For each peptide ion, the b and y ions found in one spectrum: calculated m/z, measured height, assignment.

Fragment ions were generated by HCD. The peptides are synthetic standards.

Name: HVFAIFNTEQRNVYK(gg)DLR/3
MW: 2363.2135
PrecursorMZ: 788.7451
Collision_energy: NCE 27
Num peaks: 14
175.1190 2 y1
237.1346 35 b2
288.2030 19 y2
384.2030 3 b3
455.2401 3 b4
568.3242 2 b5
653.3547 4 y9 2+
825.4213 2 y12 2+
898.9556 9 y13 2+
955.4976 8 y14 2+
991.0161 14 y15 2+
1039.0161 6 b16 2+
1064.5503 100 y16 2+
1114.0846 17 y17 2+

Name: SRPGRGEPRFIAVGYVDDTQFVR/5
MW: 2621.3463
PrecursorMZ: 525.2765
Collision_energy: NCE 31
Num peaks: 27
175.1190 20 y1
211.1315 1 y3 2+
244.1404 2 b2
274.1874 11 y2
275.1608 1 y4 2+
277.6615 1 b5 2+
325.6847 3 y5 2+
370.6935 9 b7 2+
421.2558 46 y3
442.2459 4 b12 3+
475.2687 6 b13 3+
494.2759 58 b14 3+
497.2705 2 b9 2+
548.6304 100 b15 3+
549.3143 63 y4
581.6531 23 b16 3+
619.9955 36 b17 3+
627.3467 2 b11 2+
650.3621 11 y5
658.3378 42 b18 3+
662.8653 1 b12 2+
692.0203 4 b19 3+
712.3995 2 b13 2+
740.9102 16 b14 2+
765.3890 7 y6
822.4419 7 b15 2+
880.4159 11 y7

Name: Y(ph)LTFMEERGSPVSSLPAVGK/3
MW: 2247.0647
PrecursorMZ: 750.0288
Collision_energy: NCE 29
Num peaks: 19
147.1128 6 y1
204.1343 16 y2
303.2027 6 y3
357.1210 25 b2
458.1687 36 b3
471.2926 41 y5
477.7846 20 y10 2+
627.8619 4 y13 2+
671.4086 11 y7
692.3832 14 y14 2+
756.9045 31 y15 2+
758.4407 41 y8
822.4247 66 y16 2+
857.5091 4 y9
895.9589 85 y17 2+
946.4827 100 y18 2+
954.5618 30 y10
1003.0248 4 y19 2+
1294.5173 6 b10

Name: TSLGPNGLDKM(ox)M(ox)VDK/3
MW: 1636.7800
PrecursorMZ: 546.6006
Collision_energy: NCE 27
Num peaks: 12
147.1128 3 y1
189.0870 26 b2
262.1397 3 y2
359.1925 2 b4
534.7568 2 y9 2+
591.7783 2 y10 2+
640.3047 29 y11 2+
668.8154 100 y12 2+
725.3574 90 y13 2+
768.8735 23 y14 2+
783.3739 2 y6
898.4009 3 y7

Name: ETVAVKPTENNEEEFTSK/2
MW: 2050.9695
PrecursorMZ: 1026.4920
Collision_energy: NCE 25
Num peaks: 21
231.0975 5 b2
234.1448 6 y2
330.1660 7 b3
335.1925 6 y3
401.2031 45 b4
482.2609 33 y4
500.2715 27 b5
611.3035 5 y5
628.3665 4 b6
721.3439 3 b13 2+
776.8599 31 y13 2+
826.3941 9 y14 2+
861.9127 12 y15 2+
911.4469 5 y16 2+
961.9707 4 y17 2+
1097.4746 5 y9
1424.6176 100 y12
1552.7125 23 y13
1570.7231 5 b14
1651.7810 5 y14
1717.7915 4 b15

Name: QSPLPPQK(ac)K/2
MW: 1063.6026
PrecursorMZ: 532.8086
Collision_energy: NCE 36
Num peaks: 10
147.1128 9 y1
216.0979 6 b2
313.1506 2 b3
317.2183 8 y2
320.1949 21 y5 2+
445.2769 2 y3
542.3297 19 y4
639.3824 100 y5
752.4665 3 y6
849.5193 11 y7

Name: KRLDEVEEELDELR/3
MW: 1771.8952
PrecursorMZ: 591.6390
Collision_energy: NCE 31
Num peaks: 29
175.1190 15 y1
257.1608 5 b4 2+
266.6399 1 y4 2+
285.2033 3 b2
288.2030 38 y2
321.6821 11 b5 2+
323.1819 8 y5 2+
371.2163 24 b6 2+
398.2874 2 b3
417.2456 38 y3
435.7376 27 b7 2+
500.2589 32 b8 2+
513.3143 20 b4
532.2725 100 y4
564.7802 32 b9 2+
621.3223 5 b10 2+
642.3569 43 b5
645.3566 85 y5
678.8357 5 b11 2+
741.4254 35 b6
743.3570 2 b12 2+
774.3992 56 y6
822.9074 1 y13 2+
870.4680 26 b7
903.4418 49 y7
999.5106 12 b8
1032.4844 24 y8
1128.5531 11 b9
1131.5529 1 y9

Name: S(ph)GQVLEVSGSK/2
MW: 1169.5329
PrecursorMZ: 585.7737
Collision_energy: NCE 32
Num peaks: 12
147.1128 7 y1
225.0271 1 b2
234.1448 6 y2
291.1663 10 y3
353.0857 29 b3
378.1983 30 y4
452.1541 6 b4
477.2667 23 y5
606.3093 36 y6
719.3934 75 y7
818.4618 100 y8
1003.5419 3 y10

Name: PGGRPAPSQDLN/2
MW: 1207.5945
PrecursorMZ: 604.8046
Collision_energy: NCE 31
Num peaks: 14
133.0608 18 y1
246.1448 8 y2
368.2041 5 b4
424.7223 5 b9 2+
482.2358 100 b10 2+
536.2939 11 b6
538.7778 20 b11 2+
673.3151 5 y6
720.3787 4 b8
841.4050 3 y8
848.4373 6 b9
963.4643 25 b10
1076.5483 6 b11
1111.5491 3 y11

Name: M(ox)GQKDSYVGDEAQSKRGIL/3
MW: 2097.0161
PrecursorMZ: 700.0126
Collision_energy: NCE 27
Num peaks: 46
132.1019 9 y1
205.0641 14 b2
293.7054 2 y5 2+
332.1420 2 b6 2+
333.1227 33 b3
337.2214 14 y6 2+
401.2507 18 y7 2+
413.6736 11 b7 2+
436.7693 70 y8 2+
458.3085 24 y4
461.2177 5 b4
463.2078 11 b8 2+
491.7186 5 b9 2+
501.2906 100 y9 2+
549.2321 36 b10 2+
558.8040 21 y10 2+
576.2446 16 b5
586.4035 22 y5
587.3148 53 y11 2+
613.7534 41 b11 2+
636.8489 34 y12 2+
649.2719 10 b12 2+
663.2767 21 b6
673.4355 74 y6
713.3012 5 b13 2+
718.3806 14 y13 2+
756.8172 4 b14 2+
761.8966 44 y14 2+
801.4941 62 y7
819.4101 67 y15 2+
826.3400 70 b7
872.5312 46 y8
883.4576 57 y16 2+
925.4084 28 b8
927.4260 5 b17 2+
947.4869 7 y17 2+
975.9976 12 y18 2+
982.4299 10 b9
983.9680 3 b18 2+
1001.5738 17 y9
1097.4568 25 b10
1116.6007 10 y10
1173.6222 46 y11
1226.4994 9 b11
1272.6907 5 y12
1297.5365 6 b12

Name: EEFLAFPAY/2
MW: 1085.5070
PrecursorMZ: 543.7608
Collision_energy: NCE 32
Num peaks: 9
182.0812 100 y1
253.1183 21 y2
259.0925 17 b2
350.1711 68 y3
406.1609 28 b3
497.2395 10 y4
519.2449 11 b4
590.2820 27 b5
737.3505 25 b6

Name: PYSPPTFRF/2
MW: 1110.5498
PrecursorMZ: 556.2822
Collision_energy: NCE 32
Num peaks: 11
261.1234 37 b2
322.1874 2 y2
334.1818 6 y5 2+
348.1554 23 b3
382.7081 29 y6 2+
469.2558 2 y3
570.3035 5 y4
667.3562 37 y5
764.4090 71 y6
851.4410 100 y7
1014.5043 32 y8

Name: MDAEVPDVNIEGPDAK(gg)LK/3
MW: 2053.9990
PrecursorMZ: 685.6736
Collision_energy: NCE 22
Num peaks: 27
147.1128 5 y1
247.0747 15 b2
260.1969 3 y2
318.1118 7 b3
393.2294 32 y6 2+
421.7402 17 y7 2+
447.1544 15 b4
486.2614 3 y8 2+
502.3347 3 y3
546.2228 27 b5
573.3719 6 y4
599.8250 5 y10 2+
649.3591 2 y11 2+
688.3988 5 y5
755.3990 100 y13 2+
758.3026 3 b7
785.4516 54 y6
804.9332 23 y14 2+
842.4730 46 y7
857.3710 5 b8
869.4545 10 y15 2+
904.9731 22 y16 2+
962.4866 12 y17 2+
971.5156 45 y8
1084.4979 4 b10
1213.5405 3 b11
1270.5620 2 b12

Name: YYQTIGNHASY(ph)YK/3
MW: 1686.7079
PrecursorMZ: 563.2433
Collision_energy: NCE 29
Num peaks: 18
147.1128 20 y1
310.1761 18 y2
327.1339 30 b2
424.6706 13 y6 2+
455.1925 9 b3
481.6920 6 y7 2+
510.2028 64 y8 2+
553.2058 5 y3
566.7448 42 y9 2+
617.2686 100 y10 2+
640.2378 27 y4
681.2979 19 y11 2+
711.2750 30 y5
762.8296 50 y12 2+
848.3339 21 y6
1019.3983 36 y8
1132.4823 14 y9
1233.5300 12 y10